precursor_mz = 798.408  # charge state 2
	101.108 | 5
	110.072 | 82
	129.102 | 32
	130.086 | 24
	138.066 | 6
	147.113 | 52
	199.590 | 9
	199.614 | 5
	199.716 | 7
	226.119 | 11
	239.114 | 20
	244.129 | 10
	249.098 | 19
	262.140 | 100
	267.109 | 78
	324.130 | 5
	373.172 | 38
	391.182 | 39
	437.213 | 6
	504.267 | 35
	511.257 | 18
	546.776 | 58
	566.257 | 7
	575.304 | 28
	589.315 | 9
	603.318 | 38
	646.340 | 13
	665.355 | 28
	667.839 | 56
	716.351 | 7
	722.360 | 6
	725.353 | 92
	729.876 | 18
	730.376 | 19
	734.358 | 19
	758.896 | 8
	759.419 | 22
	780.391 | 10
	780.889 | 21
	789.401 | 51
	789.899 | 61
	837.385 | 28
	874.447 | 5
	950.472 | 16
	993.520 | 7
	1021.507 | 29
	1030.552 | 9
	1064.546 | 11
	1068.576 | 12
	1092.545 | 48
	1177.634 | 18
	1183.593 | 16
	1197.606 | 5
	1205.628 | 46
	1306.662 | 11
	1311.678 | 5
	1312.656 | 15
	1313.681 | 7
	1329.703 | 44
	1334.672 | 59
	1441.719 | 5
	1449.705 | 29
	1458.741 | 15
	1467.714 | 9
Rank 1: HEGLERDLAALEDK
Chance of being right: 0.99
Elemental formula: C67H110N20O25
Calculated monoisotopic mass: 1594.7951 Da
Matched intensity: 88%
Backbone bonds with an ion: 13 of 13
Protein's organism: Mus musculus
Precursor neutral mass: 1594.801 Da
Interpreted peaks:
	101.108 | 5 imm K
	110.072 | 82 imm H
	129.102 | 32 y1-H2O
	130.086 | 24 y1-NH3
	138.066 | 6 ?
	147.113 | 52 y1
	199.590 | 9 ?
	199.614 | 5 ?
	199.716 | 7 ?
	226.119 | 11 ?
	239.114 | 20 a2
	244.129 | 10 y2-H2O
	249.098 | 19 b2-H2O
	262.140 | 100 y2
	267.109 | 78 b2
	324.130 | 5 b3
	373.172 | 38 y3-H2O
	391.182 | 39 y3
	437.213 | 6 b4
	504.267 | 35 y4
	511.257 | 18 b9^2+
	546.776 | 58 b10^2+
	566.257 | 7 b5
	575.304 | 28 y5
	589.315 | 9 ?
	603.318 | 38 b11^2+
	646.340 | 13 y6
	665.355 | 28 y12^2+
	667.839 | 56 b12^2+
	716.351 | 7 b13-H2O^2+
	722.360 | 6 b6
	725.353 | 92 b13^2+
	729.876 | 18 y13^2+
	730.376 | 19 y13^2+ isotope
	734.358 | 19 ?
	758.896 | 8 ?
	759.419 | 22 y7
	780.391 | 10 ?
	780.889 | 21 ?
	789.401 | 51 parent-H2O^2+
	789.899 | 61 parent-NH3^2+
	837.385 | 28 b7
	874.447 | 5 y8
	950.472 | 16 b8
	993.520 | 7 ?
	1021.507 | 29 b9
	1030.552 | 9 y9
	1064.546 | 11 a10
	1068.576 | 12 ?
	1092.545 | 48 b10
	1177.634 | 18 a11
	1183.593 | 16 ?
	1197.606 | 5 ?
	1205.628 | 46 b11
	1306.662 | 11 ?
	1311.678 | 5 ?
	1312.656 | 15 ?
	1313.681 | 7 ?
	1329.703 | 44 y12
	1334.672 | 59 b12
	1441.719 | 5 y13-NH3
	1449.705 | 29 b13
	1458.741 | 15 y13
	1467.714 | 9 ?

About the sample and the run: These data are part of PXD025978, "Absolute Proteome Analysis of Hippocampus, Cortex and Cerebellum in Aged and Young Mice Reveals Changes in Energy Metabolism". Organism(s): Mus musculus. Digestion enzyme: trypsin. Note that the data were acquired on Q Exactive HF with HCD fragmentation.